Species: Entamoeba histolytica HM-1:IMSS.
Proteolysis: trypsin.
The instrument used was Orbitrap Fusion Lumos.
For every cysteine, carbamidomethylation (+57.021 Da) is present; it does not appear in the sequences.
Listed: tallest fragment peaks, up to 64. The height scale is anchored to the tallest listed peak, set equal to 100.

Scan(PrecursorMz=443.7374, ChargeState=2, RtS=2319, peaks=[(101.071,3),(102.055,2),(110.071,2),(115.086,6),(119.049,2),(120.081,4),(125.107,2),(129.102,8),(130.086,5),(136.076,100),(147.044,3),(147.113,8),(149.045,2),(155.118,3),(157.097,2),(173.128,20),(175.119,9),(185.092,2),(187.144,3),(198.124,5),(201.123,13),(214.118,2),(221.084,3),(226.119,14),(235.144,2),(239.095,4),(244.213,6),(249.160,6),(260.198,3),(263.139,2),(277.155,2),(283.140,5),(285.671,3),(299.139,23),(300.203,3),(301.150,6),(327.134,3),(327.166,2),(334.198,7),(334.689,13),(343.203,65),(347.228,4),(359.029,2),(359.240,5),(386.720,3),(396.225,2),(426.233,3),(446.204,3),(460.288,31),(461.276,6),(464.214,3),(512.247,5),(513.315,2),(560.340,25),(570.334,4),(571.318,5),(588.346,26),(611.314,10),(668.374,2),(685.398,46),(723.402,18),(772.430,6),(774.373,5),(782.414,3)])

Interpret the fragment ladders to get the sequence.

Precursor m/z = 443.7374, charge = 2+, neutral mass = 885.460 Da.

The y-ion series, read from the C-terminus, with a start of 19.018 (water plus a proton):
y1 147.113: +128.095 = K
y2 260.198: +113.085 = L/I
y3 347.228: +87.030 = S
y4 461.276: +114.048 = N
y5 560.340: +99.064 = V
y6 723.402: +163.062 = Y
Gap from the last y ion to MH+: 163.07 = Y

Match = YYVNSIK, mass (calc.) = 885.460 Da. Telling L from I takes more than these masses.

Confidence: 0.99
Peak assignments: 147.113: y_1; 260.198: y_2; 347.228: y_3; 461.276: y_4; 560.340: y_5; 723.402: y_6; 327.134: b_2; 129.102: y_1-H2O; 130.086: y_1-NH3; 299.139: a_2; 283.140: int(VNS-H2O); 301.150: int(VNS); 464.214: int(YVNS); 136.076: Imm-Y
Probably mixed in: LSPQTALR (2+, m/z 443.26): 175.119: y_1; 201.123: b_2; 359.240: y_3; 426.233: b_4; 460.288: y_4; 588.346: y_5; 685.398: y_6; 772.430: y_7